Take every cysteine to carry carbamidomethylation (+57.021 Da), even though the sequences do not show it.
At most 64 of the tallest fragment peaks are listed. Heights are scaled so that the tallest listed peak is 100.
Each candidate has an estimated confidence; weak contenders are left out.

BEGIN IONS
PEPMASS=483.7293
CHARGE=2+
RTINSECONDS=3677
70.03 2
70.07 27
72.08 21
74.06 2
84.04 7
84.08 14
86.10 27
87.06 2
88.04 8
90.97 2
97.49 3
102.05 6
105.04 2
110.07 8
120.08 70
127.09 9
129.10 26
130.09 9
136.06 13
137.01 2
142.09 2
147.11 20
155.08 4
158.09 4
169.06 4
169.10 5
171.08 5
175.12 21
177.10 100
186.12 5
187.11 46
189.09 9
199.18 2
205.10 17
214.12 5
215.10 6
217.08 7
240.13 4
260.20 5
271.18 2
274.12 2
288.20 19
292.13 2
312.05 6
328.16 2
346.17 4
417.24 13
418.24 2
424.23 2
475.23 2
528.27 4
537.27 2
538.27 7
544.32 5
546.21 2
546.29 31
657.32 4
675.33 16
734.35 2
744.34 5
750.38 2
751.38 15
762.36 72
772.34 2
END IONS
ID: GFSEEQ[Deamidated]LR
Assignment confidence: very high, 99%
Competing matches: none
Theoretical neutral mass: 965.4454 Da; Precursor mass error: -1.4 ppm; Share of listed intensity explained: 58%; Bond coverage: 6 of 7; Neutral mass: 965.444 Da
Ions assigned:
ion	m/z
imm E-18	84.04
imm L/I	86.10
imm E	102.05
imm F	120.08
y1-17	158.09
y1	175.12
a2	177.10
internal-SE-28	189.09
b2	205.10
internal-SE	217.08
y2-17	271.18
b3-18	274.12
y2	288.20
b3	292.13
y3	417.24
y4-18	528.27
y4	546.29
y5-18	657.32
y5	675.33
y6-18	744.34
y6	762.36

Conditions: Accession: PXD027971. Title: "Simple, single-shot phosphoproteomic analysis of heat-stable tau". Organisms in this study: Macaca mulatta and Rattus norvegicus. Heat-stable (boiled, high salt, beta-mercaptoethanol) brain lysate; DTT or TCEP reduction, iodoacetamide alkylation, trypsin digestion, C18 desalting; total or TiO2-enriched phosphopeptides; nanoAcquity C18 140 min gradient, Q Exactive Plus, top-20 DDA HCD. Conditions of this sample: material: dorsolateral prefrontal cortex; time: 15.5 years of age; age group: young; extract: heat-stable fraction, total lysate (unenriched). Peptides were produced with trypsin as the protease.